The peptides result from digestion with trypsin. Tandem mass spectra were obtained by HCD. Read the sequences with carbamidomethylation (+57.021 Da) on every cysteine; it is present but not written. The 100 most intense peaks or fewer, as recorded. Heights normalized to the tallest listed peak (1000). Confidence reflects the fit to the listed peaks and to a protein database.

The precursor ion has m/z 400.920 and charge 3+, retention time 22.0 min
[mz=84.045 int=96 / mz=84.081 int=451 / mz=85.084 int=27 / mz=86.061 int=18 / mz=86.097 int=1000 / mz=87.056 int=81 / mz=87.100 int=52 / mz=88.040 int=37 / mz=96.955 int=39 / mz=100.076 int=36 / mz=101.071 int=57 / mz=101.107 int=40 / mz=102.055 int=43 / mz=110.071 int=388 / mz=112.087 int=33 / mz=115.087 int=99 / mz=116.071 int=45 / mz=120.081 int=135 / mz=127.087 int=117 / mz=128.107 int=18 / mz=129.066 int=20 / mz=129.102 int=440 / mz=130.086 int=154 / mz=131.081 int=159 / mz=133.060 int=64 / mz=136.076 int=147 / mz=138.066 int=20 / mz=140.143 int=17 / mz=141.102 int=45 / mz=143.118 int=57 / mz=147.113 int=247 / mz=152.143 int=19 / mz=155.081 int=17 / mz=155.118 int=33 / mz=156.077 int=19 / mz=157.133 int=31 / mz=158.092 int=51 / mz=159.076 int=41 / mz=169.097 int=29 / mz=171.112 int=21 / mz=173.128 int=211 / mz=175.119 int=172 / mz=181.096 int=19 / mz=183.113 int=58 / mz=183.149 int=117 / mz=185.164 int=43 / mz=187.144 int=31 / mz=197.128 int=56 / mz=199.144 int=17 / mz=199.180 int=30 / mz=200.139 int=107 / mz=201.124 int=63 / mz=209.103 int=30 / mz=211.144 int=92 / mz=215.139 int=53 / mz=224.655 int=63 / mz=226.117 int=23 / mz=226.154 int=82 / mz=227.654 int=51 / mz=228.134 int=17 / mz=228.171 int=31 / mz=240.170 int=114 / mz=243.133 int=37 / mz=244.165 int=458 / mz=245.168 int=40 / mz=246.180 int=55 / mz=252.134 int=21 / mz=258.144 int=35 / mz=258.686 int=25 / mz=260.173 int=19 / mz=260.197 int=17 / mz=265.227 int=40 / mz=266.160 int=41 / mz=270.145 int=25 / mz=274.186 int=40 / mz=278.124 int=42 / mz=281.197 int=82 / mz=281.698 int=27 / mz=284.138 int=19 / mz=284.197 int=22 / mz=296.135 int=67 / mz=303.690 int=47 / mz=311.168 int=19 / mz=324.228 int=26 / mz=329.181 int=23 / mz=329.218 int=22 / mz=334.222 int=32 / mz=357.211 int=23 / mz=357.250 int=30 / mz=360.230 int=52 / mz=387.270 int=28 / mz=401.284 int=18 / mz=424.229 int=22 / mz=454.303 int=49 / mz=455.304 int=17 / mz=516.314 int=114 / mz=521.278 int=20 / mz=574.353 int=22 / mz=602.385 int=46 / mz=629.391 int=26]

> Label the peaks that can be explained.
| m/z | ion |
|---|---|
| 147.11 | y1 |
| 244.17 | y2 |
| 357.25 | y3 |
| 454.30 | y4 |
| 227.65 | y4 2+ |
| 284.20 | y5 2+ |
| 159.08 | b2 |
| 296.14 | b3 |
| 424.23 | b4 |
| 521.28 | b5 |
| 129.10 | y1-H2O |
| 130.09 | y1-NH3 |
| 226.15 | y2-H2O |
| 278.12 | b3-H2O |
| 131.08 | a2 |
| 324.23 | internal-PLL |
| 84.08 | K-NH3 immonium |
| 86.10 | L/I immonium |
| 101.11 | K immonium |
| 110.07 | H immonium |
| 85.08 | K-NH3 immonium 13C |
| 87.10 | L/I immonium 13C |
| 245.17 | y2 13C |
| 455.30 | y4 13C |

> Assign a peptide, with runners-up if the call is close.
1. SAHKPLLPLPK [very strong, 99%]

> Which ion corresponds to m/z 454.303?
The ion y4 gives the peak at m/z 454.303; it corresponds to the last 4 residues (PLPK), charge 1+.

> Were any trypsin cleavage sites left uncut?
There are none.

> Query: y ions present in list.
y1, y2, y3, y4 and y5.

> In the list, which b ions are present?
b2, b3, b4 and b5.